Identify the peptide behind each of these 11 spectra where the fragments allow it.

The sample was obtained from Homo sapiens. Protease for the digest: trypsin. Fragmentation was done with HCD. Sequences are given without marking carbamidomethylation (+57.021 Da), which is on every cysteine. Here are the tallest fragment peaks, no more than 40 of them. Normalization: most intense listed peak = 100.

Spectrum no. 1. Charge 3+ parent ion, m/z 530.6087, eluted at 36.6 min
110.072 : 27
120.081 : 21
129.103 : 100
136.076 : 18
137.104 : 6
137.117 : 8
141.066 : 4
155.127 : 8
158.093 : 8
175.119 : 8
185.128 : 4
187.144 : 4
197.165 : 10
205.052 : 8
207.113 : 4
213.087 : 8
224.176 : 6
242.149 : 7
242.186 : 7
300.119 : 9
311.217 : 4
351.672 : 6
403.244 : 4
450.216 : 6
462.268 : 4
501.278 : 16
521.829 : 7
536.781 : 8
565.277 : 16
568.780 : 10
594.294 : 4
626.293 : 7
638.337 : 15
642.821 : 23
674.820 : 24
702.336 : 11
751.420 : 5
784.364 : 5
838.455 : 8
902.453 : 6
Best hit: KLPDSFSLHGSVM[Oxidation]R
How sure: firm
Monoisotopic mass: 1588.8032 Da
Error: +0.7 ppm
Bond coverage: 7 of 13
Measured neutral mass: 1588.804 Da
Residues whose order the peaks leave open: K1-L2, S5-F6, S7-L8, G10-M13
Interpreted peaks: imm. H at 110.072, imm. F at 120.081, y(1)-NH3 at 158.093, y(1) at 175.119, b(2)-H2O at 224.176, b(2) at 242.186, PDS internal at 300.119, y(6)(2+) at 351.672, y(12)(3+) at 450.216, y(5)-CH4SO at 501.278, y(10)-CH4SO(2+) at 536.781, y(5) at 565.277, y(10)(2+) at 568.780, y(11)-CH4SO(2+) at 594.294, y(11)(2+) at 626.293, y(6)-CH4SO at 638.337, y(12)-CH4SO(2+) at 642.821, y(12)(2+) at 674.820, y(6) at 702.336, y(7)-CH4SO at 751.420, y(8)-CH4SO at 838.455, y(8) at 902.453

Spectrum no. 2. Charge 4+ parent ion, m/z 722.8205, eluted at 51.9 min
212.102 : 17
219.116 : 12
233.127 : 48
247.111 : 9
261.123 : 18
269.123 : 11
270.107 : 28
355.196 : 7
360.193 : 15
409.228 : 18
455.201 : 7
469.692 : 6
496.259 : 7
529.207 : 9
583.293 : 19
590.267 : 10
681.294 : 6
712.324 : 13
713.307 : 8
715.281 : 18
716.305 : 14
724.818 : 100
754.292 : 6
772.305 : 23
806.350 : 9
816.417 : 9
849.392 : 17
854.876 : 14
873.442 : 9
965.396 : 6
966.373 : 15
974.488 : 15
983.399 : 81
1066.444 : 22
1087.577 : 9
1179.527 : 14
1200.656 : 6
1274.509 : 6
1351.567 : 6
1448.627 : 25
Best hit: SPSPCWGPNPVPYPGDLGCHESSPHR selected as M+1
How sure: good
Monoisotopic mass: 2886.2602 Da
Bond coverage: 14 of 25
Measured neutral mass: 2887.253 Da (M+1 peak)
Residues whose order the peaks leave open: S1-C5, P8-N9, P10-V11, G15-D16, G18-C19, H20-E21, P24-R26
Interpreted peaks: PN internal at 212.102, PY-CO internal at 233.127, PY internal at 261.123, GPN internal at 269.123, PGD internal at 270.107, VPY internal at 360.193, y(3) at 409.228, WGPN internal at 455.201, y(4) at 496.259, b(5) at 529.207, y(5) at 583.293, y(10)(2+) at 590.267, b(6) at 715.281, y(13)-NH3(2+) at 716.305, y(13)(2+) at 724.818, b(7)-H2O at 754.292, b(7) at 772.305, y(14)(2+) at 806.350, y(7) at 849.392, y(15)(2+) at 854.876, b(9)-H2O at 965.396, b(9)-NH3 at 966.373, b(9) at 983.399, y(9) at 1066.444, b(11) at 1179.527, y(12) at 1351.567, y(13) at 1448.627

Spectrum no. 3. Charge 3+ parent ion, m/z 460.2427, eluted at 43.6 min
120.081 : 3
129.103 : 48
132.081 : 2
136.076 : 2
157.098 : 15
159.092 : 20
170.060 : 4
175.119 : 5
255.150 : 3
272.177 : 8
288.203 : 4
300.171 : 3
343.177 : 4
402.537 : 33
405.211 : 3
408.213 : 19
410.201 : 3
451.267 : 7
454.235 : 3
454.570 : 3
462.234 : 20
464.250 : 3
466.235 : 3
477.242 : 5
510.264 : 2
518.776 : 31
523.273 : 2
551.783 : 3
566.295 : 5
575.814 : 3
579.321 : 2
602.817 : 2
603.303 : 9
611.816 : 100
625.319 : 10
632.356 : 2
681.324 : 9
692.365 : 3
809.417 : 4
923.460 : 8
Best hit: GVWLNKDDYIR
How sure: firm
Monoisotopic mass: 1377.7041 Da
Error: +1.6 ppm
Bond coverage: 9 of 10
Measured neutral mass: 1377.706 Da
Residues whose order the peaks leave open: G1-V2
Interpreted peaks: a(2) at 129.103, imm. Y at 136.076, b(2) at 157.098, imm. W at 159.092, y(1) at 175.119, WL-CO internal at 272.177, y(2) at 288.203, WL internal at 300.171, b(3) at 343.177, y(6)(2+) at 405.211, y(9)(3+) at 408.213, y(3) at 451.267, prec-H2O(3+) at 454.235, prec-NH3(3+) at 454.570, y(7)(2+) at 462.234, y(8)-NH3(2+) at 510.264, y(8)(2+) at 518.776, y(4) at 566.295, y(9)-H2O(2+) at 602.817, y(9)-NH3(2+) at 603.303, y(9)(2+) at 611.816, y(5) at 681.324, y(6) at 809.417, y(7) at 923.460

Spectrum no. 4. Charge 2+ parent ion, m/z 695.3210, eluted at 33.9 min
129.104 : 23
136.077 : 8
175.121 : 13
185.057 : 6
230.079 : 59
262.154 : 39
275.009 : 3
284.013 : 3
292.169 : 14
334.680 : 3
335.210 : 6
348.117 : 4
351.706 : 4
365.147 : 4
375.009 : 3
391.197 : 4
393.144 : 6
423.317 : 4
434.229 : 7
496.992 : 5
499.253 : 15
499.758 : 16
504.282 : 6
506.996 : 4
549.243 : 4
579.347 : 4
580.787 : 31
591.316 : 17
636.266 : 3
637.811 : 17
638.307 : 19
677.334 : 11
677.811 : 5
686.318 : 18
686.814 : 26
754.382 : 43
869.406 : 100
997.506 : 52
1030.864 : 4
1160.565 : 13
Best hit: N[Deamidated]NYKDYSLESR
How sure: fair
Competing matches: NN[Deamidated]YKDYSLESR, speculative
Positional isomers that this scan does not fully resolve.
Measured neutral mass: 1388.627 Da
Interpreted peaks, assuming the first: imm. Y at 136.077, y(1) at 175.121, b(2) at 230.079, y(2) at 262.154, YK internal at 292.169, a(3) at 365.147, y(3) at 391.197, b(3) at 393.144, y(8)(2+) at 499.253, y(8)(2+) 13C at 499.758, y(4) at 504.282, y(9)(2+) at 580.787, y(5) at 591.316, b(5) at 636.266, y(10)(2+) at 637.811, y(10)(2+) 13C at 638.307, prec-H2O(2+) at 686.318, prec-NH3(2+) at 686.814, y(6) at 754.382, y(7) at 869.406, y(8) at 997.506, y(9) at 1160.565

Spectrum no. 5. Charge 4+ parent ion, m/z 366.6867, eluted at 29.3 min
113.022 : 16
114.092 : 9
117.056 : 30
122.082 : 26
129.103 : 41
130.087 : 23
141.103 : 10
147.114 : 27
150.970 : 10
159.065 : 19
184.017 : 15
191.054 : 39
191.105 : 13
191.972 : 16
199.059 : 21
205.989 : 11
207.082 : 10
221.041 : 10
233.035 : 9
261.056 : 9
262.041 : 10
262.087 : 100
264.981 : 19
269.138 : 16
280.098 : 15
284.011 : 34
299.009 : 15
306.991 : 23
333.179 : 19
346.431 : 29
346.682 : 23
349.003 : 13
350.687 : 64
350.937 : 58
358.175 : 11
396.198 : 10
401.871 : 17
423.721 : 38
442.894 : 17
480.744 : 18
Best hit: M[Oxidation]IDKNLREDGEK
How sure: good
Monoisotopic mass: 1462.7086 Da
Error: +6.2 ppm
Bond coverage: 5 of 11
Measured neutral mass: 1462.718 Da
Residues whose order the peaks leave open: M1-I2, D3-K4, L6-D9, G10-E11
Interpreted peaks: y(1)-H2O at 129.103, y(1)-NH3 at 130.087, y(1) at 147.114, y(3) at 333.179, prec-CH4SO(4+) at 350.687, prec-CH4SO(4+) 13C at 350.937, y(6)-H2O(2+) at 358.175, y(10)(3+) at 401.871, y(7)(2+) at 423.721, y(8)(2+) at 480.744

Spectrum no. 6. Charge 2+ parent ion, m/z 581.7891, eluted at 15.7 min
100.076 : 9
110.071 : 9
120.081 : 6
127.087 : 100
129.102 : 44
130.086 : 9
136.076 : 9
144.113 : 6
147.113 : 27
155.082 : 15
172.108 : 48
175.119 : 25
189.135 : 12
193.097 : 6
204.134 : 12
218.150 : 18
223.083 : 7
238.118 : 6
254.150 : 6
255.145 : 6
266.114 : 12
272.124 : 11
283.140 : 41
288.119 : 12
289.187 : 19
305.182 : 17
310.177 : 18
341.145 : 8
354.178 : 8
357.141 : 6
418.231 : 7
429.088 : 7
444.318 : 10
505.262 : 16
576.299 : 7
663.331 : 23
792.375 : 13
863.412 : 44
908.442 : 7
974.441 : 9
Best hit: [Carbamyl]-KQAESASEAAK
How sure: firm
Monoisotopic mass: 1161.5626 Da
Error: +0.9 ppm
Bond coverage: 10 of 10
Measured neutral mass: 1161.564 Da
Residues whose order the peaks leave open: none
Interpreted peaks: y(1)-H2O at 129.102, y(1)-NH3 at 130.086, a(1) at 144.113, y(1) at 147.113, b(1) at 172.108, y(2) at 218.150, EAA internal at 272.124, b(2)-NH3 at 283.140, AES internal at 288.119, y(3) at 289.187, b(3)-NH3 at 354.178, y(4) at 418.231, y(5) at 505.262, y(6) at 576.299, y(7) at 663.331, y(8) at 792.375, y(9) at 863.412, y(10)-NH3 at 974.441

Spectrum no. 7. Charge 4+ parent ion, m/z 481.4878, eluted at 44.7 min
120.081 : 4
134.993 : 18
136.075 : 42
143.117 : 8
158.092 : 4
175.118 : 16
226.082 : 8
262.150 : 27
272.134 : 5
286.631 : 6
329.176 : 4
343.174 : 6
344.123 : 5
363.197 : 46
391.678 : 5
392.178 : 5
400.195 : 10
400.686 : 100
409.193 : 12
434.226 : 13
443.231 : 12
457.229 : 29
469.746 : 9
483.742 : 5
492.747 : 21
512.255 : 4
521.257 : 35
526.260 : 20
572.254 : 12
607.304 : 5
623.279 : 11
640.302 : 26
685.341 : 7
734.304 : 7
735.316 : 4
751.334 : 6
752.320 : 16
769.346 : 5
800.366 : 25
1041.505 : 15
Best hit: RN[Deamidated]HYLDLAGIENYTSR
How sure: firm
Monoisotopic mass: 1921.9282 Da
Error: -3.2 ppm
Bond coverage: 14 of 15
Measured neutral mass: 1921.922 Da
Residues whose order the peaks leave open: R1-N2
Interpreted peaks: imm. Y at 136.075, y(1)-NH3 at 158.092, y(1) at 175.118, y(2) at 262.150, b(2) at 272.134, b(4)(2+) at 286.631, b(5)(2+) at 343.174, y(3) at 363.197, b(6)-H2O(2+) at 391.678, YLD internal at 392.178, b(6)(2+) at 400.686, b(3) at 409.193, b(7)(2+) at 457.229, b(8)-H2O(2+) at 483.742, b(8)(2+) at 492.747, b(9)-H2O(2+) at 512.255, b(9)(2+) at 521.257, y(4) at 526.260, b(4) at 572.254, y(5)-NH3 at 623.279, y(5) at 640.302, b(5) at 685.341, y(6)-H2O at 751.334, y(6)-NH3 at 752.320, y(6) at 769.346, b(6) at 800.366, b(9) at 1041.505

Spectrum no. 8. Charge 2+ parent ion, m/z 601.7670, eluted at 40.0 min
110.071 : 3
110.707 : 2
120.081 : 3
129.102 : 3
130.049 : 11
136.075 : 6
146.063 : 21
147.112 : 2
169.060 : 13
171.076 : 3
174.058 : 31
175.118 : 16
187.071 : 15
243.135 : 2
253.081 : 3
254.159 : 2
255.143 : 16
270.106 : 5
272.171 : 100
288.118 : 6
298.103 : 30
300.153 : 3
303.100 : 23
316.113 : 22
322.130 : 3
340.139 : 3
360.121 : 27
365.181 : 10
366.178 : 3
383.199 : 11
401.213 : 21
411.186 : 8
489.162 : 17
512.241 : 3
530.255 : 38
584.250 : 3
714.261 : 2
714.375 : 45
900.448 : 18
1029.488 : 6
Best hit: [Acetyl]-MEGELAEEPR
How sure: firm
Monoisotopic mass: 1201.5285 Da
Error: -7.5 ppm
Bond coverage: 8 of 9
Measured neutral mass: 1201.519 Da
Residues whose order the peaks leave open: L5-A6
Interpreted peaks: a(1) at 146.063, EG-H2O internal at 169.060, b(1) at 174.058, y(1) at 175.118, EG internal at 187.071, EL internal at 243.135, y(2)-H2O at 254.159, y(2)-NH3 at 255.143, y(2) at 272.171, EGE-H2O internal at 298.103, GEL internal at 300.153, b(2) at 303.100, EGE internal at 316.113, b(3) at 360.121, y(3)-H2O at 383.199, y(3) at 401.213, b(4) at 489.162, y(4)-H2O at 512.241, y(4) at 530.255, y(6) at 714.375, y(9) at 1029.488

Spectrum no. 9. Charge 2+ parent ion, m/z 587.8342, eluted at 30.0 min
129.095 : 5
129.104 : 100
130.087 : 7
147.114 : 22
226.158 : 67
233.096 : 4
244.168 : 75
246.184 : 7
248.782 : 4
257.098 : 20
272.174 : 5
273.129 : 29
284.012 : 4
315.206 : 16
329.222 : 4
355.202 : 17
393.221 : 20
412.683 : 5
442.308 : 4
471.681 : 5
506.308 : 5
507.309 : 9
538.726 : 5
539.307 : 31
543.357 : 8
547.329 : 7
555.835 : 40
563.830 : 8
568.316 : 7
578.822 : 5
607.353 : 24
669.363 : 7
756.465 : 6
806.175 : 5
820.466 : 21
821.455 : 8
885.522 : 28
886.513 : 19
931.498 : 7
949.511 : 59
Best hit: PKENVTIM[Oxidation]VK
How sure: firm
Monoisotopic mass: 1173.6427 Da
Error: +9.4 ppm
Bond coverage: 8 of 9
Measured neutral mass: 1173.654 Da
Residues whose order the peaks leave open: N4-V5
Interpreted peaks: y(1)-H2O at 129.104, y(1)-NH3 at 130.087, y(1) at 147.114, b(2) at 226.158, y(2) at 246.184, y(3)-CH4SO at 329.222, b(3) at 355.202, y(3) at 393.221, y(4)-CH4SO at 442.308, y(4) at 506.308, y(9)-CH4SO(2+) at 507.309, y(9)(2+) at 539.307, y(5)-CH4SO at 543.357, prec-CH4SO(2+) at 555.835, b(5) at 568.316, prec-H2O(2+) at 578.822, y(5) at 607.353, b(6) at 669.363, y(7)-CH4SO at 756.465, y(7) at 820.466, y(8)-H2O at 931.498, y(8) at 949.511

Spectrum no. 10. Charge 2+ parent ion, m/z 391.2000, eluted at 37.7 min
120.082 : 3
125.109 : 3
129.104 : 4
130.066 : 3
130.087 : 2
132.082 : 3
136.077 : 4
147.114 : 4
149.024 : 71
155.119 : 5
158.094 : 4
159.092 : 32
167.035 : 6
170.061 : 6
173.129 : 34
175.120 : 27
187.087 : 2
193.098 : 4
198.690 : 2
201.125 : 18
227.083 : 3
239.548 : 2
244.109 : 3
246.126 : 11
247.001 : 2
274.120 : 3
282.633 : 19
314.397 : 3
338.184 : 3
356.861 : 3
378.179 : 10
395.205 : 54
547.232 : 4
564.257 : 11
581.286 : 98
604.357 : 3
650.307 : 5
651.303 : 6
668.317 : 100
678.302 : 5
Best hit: LSWGYR
How sure: good
Monoisotopic mass: 780.3919 Da
Error: -8.2 ppm
Bond coverage: 5 of 5
Measured neutral mass: 780.385 Da
Residues whose order the peaks leave open: none
Interpreted peaks: imm. Y at 136.077, y(1)-NH3 at 158.094, imm. W at 159.092, a(2) at 173.129, y(1) at 175.120, b(2) at 201.125, WG internal at 244.109, SW-CO internal at 246.126, SW internal at 274.120, y(4)-NH3(2+) at 282.633, y(2) at 338.184, y(3)-NH3 at 378.179, y(3) at 395.205, y(4)-NH3 at 564.257, y(4) at 581.286, y(5)-H2O at 650.307, y(5) at 668.317

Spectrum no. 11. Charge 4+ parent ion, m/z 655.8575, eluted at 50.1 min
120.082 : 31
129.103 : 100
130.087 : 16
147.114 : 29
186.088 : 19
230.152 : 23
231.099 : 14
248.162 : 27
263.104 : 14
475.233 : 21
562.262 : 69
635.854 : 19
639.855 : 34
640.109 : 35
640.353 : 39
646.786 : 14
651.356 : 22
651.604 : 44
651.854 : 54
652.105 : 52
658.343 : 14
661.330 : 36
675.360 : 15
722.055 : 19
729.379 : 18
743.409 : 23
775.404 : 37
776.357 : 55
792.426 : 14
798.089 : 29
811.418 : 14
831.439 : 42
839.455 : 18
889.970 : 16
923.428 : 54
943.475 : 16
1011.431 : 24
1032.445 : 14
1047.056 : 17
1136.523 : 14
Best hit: KTEVAEALTKAEAGRM[Oxidation]ELELSVTK
How sure: good
Monoisotopic mass: 2619.3789 Da
Error: +8.4 ppm
Bond coverage: 10 of 23
Measured neutral mass: 2619.401 Da
Residues whose order the peaks leave open: E3-E6, A11-E12, A13-V22
Interpreted peaks: y(1)-H2O at 129.103, y(1)-NH3 at 130.087, y(1) at 147.114, b(2) at 230.152, y(2) at 248.162, prec-CH4SO(4+) at 639.855, prec-CH4SO(4+) 13C at 640.109, prec-H2O(4+) at 651.356, prec-NH3(4+) at 651.604, prec-NH3(4+) 13C at 651.854, prec-NH3(4+) 13C2 at 652.105, b(6) at 658.343, y(12)(2+) at 675.360, b(7) at 729.379, y(14)(2+) at 775.404, y(23)(3+) at 831.439, y(15)(2+) at 839.455, y(16)(2+) at 889.970